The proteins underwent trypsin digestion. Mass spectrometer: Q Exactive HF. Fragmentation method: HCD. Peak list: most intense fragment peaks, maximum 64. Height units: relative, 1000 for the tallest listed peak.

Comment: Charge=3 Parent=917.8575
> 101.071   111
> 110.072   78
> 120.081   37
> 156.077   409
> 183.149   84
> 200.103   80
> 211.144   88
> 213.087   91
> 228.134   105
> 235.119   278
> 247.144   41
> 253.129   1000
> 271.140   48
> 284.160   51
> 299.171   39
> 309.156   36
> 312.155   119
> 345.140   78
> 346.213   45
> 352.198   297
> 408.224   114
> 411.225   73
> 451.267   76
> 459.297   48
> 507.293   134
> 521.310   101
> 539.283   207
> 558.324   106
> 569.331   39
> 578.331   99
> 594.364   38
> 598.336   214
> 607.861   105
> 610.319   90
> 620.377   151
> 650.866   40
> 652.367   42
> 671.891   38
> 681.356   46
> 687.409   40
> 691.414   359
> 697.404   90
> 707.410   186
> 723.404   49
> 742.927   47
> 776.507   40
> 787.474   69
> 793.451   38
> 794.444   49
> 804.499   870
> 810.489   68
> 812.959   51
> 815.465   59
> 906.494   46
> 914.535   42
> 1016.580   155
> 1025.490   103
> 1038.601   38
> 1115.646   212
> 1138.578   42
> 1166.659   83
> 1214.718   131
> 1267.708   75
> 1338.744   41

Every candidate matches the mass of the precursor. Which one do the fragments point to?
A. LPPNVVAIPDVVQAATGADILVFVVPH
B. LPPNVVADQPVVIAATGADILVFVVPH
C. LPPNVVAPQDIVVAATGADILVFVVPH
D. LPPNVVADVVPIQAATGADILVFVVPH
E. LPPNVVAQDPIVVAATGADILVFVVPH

LPPNVVAIPDVVQAATGADILVFVVPH, listed as A.

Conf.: 98%
Peak identities:
* 101.071 = imm. Q
* 110.072 = imm. H
* 120.081 = imm. F
* 156.077 = y1
* 183.149 = a2
* 200.103 = int(QA)
* 211.144 = b2
* 213.087 = int(PD)
* 228.134 = int(VQ)
* 235.119 = y2-H2O
* 247.144 = int(VF)
* 253.129 = y2
* 271.140 = int(QAA)
* 299.171 = int(VQA)
* 309.156 = int(PPN)
* 312.155 = int(PDV)
* 345.140 = int(TGAD)
* 346.213 = int(VFV)
* 352.198 = y3
* 408.224 = int(PPNV)
* 411.225 = int(PDVV)
* 451.267 = y4
* 459.297 = int(LVFV)
* 507.293 = int(PPNVV)
* 521.310 = b5
* 539.283 = int(PDVVQ)
* 578.331 = int(PPNVVA)
* 594.364 = int(PNVVAI)
* 598.336 = y5
* 610.319 = int(PDVVQA)
* 620.377 = b6
* 691.414 = b7
* 697.404 = y6
* 776.507 = a8
* 787.474 = b8-NH3
* 804.499 = b8
* 810.489 = y7
* 1016.580 = b10
* 1038.601 = y9
* 1115.646 = b11
* 1166.659 = y11
* 1214.718 = b12
* 1267.708 = y12
* 1338.744 = y13